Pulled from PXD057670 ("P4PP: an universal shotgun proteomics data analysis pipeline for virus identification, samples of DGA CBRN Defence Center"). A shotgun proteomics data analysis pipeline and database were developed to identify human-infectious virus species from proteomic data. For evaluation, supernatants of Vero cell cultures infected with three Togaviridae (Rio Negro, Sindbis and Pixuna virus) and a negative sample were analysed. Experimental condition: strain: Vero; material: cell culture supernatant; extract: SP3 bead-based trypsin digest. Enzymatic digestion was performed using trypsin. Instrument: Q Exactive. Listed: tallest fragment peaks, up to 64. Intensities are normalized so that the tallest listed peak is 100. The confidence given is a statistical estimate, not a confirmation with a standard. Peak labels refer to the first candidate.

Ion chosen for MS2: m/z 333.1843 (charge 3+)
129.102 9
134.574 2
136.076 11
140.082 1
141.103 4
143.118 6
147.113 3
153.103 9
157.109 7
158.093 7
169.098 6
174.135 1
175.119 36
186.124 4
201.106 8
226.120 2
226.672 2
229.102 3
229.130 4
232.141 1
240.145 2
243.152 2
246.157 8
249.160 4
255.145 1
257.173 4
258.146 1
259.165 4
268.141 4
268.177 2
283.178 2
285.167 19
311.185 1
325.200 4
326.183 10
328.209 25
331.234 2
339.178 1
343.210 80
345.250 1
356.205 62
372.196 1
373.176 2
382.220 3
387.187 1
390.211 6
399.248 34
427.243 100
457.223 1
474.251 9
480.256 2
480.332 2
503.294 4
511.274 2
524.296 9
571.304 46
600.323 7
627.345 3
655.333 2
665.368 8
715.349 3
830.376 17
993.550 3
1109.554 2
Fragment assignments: 175.12 is y1 +R; 246.16 is y2 +A; 343.21 is y3 +P; 474.25 is y4 +M; 571.30 is y5 +P; 285.17 is b2 +RQ; 356.21 is b3 +A; 427.24 is b4 +A; 524.30 is b5 +P; 655.33 is b6 +M; 157.11 is y1-H2O; 158.09 is y1-NH3; 229.13 is y2-NH3; 325.20 is y3-H2O; 326.18 is y3-NH3; 457.22 is y4-NH3; 268.14 is b2-NH3; 134.57 is b2-NH3++; 339.18 is b3-NH3; 257.17 is a2; 328.21 is a3; 399.25 is a4; 627.35 is a6; 141.10 is AP-CO internal; 169.10 is AP internal; 201.11 is PM-CO internal; 229.10 is PM internal
Assignment: RQAAPMPAR [99%]
PTMs: none
Bond coverage: 7 of 8
Precursor neutral mass: 996.531 Da
Stretches of unproven order: R1-Q2